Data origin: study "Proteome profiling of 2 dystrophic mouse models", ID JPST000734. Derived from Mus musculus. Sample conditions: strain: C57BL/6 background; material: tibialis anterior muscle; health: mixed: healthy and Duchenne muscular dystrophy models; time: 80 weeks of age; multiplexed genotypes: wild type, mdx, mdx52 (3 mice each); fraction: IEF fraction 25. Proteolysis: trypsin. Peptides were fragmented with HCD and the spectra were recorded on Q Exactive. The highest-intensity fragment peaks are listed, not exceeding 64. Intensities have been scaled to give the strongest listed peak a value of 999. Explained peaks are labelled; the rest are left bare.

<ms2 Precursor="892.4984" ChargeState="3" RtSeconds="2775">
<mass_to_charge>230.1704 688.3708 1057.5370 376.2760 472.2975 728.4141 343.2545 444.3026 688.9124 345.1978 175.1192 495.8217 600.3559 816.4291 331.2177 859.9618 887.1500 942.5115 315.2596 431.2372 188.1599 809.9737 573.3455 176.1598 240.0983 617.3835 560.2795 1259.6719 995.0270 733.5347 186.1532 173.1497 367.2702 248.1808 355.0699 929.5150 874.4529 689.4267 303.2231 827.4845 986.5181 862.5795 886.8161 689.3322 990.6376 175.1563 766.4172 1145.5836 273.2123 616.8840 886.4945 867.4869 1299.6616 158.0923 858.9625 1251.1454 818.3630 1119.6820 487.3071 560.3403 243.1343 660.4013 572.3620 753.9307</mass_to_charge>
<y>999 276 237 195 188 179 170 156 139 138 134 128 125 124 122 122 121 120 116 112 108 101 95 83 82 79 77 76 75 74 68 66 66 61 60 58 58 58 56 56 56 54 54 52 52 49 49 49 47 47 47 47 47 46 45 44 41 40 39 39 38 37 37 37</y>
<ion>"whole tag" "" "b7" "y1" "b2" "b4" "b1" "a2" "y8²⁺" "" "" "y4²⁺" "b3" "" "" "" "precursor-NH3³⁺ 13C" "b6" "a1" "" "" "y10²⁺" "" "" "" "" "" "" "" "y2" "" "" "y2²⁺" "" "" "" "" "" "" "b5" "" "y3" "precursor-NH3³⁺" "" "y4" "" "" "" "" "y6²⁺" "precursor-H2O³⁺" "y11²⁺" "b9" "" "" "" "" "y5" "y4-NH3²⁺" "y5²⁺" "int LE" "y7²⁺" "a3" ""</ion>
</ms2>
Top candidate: (tmt)-LEQQVDDLEGSLEQEK(tmt)K(tmt)
Confidence: 99%
Modifications: a TMT 6/10/11-plex tag on the N-terminus, a TMT 6/10/11-plex tag on K16 and a TMT 6/10/11-plex tag on K17
Calculated mass: 2674.4634 Da
Mass error: +3.7 ppm
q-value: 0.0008
Observed mass: 2674.473 Da
Order not shown by the fragments: L8-E9